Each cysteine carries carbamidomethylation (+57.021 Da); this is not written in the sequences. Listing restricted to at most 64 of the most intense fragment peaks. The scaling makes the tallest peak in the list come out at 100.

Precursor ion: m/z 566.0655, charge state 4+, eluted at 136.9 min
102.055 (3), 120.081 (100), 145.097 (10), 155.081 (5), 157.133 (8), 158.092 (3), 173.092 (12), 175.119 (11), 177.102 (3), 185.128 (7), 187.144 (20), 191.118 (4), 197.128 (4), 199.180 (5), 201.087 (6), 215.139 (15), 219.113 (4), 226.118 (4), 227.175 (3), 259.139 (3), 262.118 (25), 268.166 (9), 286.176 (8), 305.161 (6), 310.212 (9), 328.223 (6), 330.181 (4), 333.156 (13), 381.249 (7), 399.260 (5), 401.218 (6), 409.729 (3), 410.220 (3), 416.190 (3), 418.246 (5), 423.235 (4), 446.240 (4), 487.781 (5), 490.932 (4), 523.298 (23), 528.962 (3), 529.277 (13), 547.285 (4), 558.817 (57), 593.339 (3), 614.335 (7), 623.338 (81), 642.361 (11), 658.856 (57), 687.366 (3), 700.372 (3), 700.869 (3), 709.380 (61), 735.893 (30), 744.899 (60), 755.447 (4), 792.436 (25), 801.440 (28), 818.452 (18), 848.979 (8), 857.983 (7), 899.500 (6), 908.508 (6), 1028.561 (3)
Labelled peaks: [(175.119, "y(1) +R"), (423.235, "y(3) +FT"), (593.339, "y(5) +GL"), (818.452, "y(7) +PQ"), (409.729, "y(7) 2+"), (487.781, "y(8) 2+ +R"), (523.298, "y(9) 2+ +A"), (558.817, "y(10) 2+ +A"), (623.338, "y(11) 2+ +E"), (658.856, "y(12) 2+ +A"), (709.380, "y(13) 2+ +T"), (744.899, "y(14) 2+ +A"), (801.440, "y(15) 2+ +L"), (857.983, "y(16) 2+ +L"), (908.508, "y(17) 2+ +T"), (262.118, "b(3) +GGF"), (333.156, "b(4) +A"), (446.240, "b(5) +L"), (547.285, "b(6) +T"), (158.092, "y(1)-NH3"), (259.139, "y(2)-NH3"), (401.218, "y(7)-NH3 2+"), (1028.561, "y(9)-NH3"), (614.335, "y(11)-H2O 2+"), (700.372, "y(13)-H2O 2+"), (700.869, "y(13)-NH3 2+"), (735.893, "y(14)-H2O 2+"), (792.436, "y(15)-H2O 2+"), (848.979, "y(16)-H2O 2+"), (899.500, "y(17)-H2O 2+"), (529.277, "b(6)-H2O"), (642.361, "b(7)-H2O"), (755.447, "b(8)-H2O"), (305.161, "a(4)"), (418.246, "a(5)"), (145.097, "internal AT-CO"), (155.081, "internal AT-H2O"), (157.133, "internal AL-CO"), (173.092, "internal AT"), (185.128, "internal AL"), (187.144, "internal LT-CO"), (191.118, "internal FA-CO"), (197.128, "internal LT-H2O"), (199.180, "internal LL-CO"), (201.087, "internal AE"), (215.139, "internal LT"), (219.113, "internal FA"), (226.118, "internal PQ"), (227.175, "internal LL"), (268.166, "internal ALT-H2O"), (286.176, "internal ALT"), (310.212, "internal LTL-H2O"), (328.223, "internal LTL"), (399.260, "internal ALTL"), (102.055, "imm. E"), (120.081, "imm. F")]
Candidates, best first:
1) GGFALTLLATAEAARPQGLFTR | 99%
Modifications: none | Elemental formula: C102H165N29O29 | Monoisotopic mass: 2260.2328 Da | Intensity explained: 97% | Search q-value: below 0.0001 | Source protein: Junctophilin-2 (Jph2, Q9ET78) | Residues: 195-216 | Measured neutral mass: 2260.233 Da

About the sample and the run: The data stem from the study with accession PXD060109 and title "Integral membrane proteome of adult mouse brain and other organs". The material is from Mus musculus. Experimental condition: genotype: wild type; material: skeletal muscle; extract: integral membrane fraction (carbonate-extracted); time: adult. The proteins had been digested by trypsin.